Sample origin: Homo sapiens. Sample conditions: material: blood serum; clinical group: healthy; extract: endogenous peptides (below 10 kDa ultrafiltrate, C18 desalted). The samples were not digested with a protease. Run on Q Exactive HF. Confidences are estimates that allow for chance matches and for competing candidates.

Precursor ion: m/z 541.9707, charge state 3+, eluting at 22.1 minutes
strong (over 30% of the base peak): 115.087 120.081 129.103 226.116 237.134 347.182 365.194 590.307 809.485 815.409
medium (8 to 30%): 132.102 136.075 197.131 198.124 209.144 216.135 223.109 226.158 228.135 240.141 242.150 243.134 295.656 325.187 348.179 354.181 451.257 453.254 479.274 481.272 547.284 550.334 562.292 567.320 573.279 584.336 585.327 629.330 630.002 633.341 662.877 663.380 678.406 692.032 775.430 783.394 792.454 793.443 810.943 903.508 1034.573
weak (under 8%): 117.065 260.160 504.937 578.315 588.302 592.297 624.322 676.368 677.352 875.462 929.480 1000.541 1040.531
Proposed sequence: HVQPQPQPKPQVQL 99%
Calculated mass: 1622.8893 Da
Bond coverage: 8 of 13
Protein match: Zyxin (ZYX, Q15942)
Order not shown by the fragments: H1-V2, P4-Q5, P6-Q7, P8-K9, P10-Q11
Matched peaks: 132.102: y1, 260.160: y2, 584.336: y5, 809.485: y7, 1034.573: y9, 237.134: b2, 365.194: b3, 590.307: b5, 295.656: b5^2+, 815.409: b7, 633.341: b11^2+, 242.150: y2-H2O, 243.134: y2-NH3, 567.320: y5-NH3, 792.454: y7-NH3, 347.182: b3-H2O, 223.109: b4-NH3^2+, 573.279: b5-NH3, 624.322: b11-H2O^2+, 209.144: a2, 198.124: QP-CO internal, 226.116: QP internal, 226.158: PK internal, 228.135: VQ internal, 325.187: VQP internal, 354.181: QPQ internal, 550.334: PKPQV internal, 676.368: PQPQPK internal, 348.179: b3-H2O 13C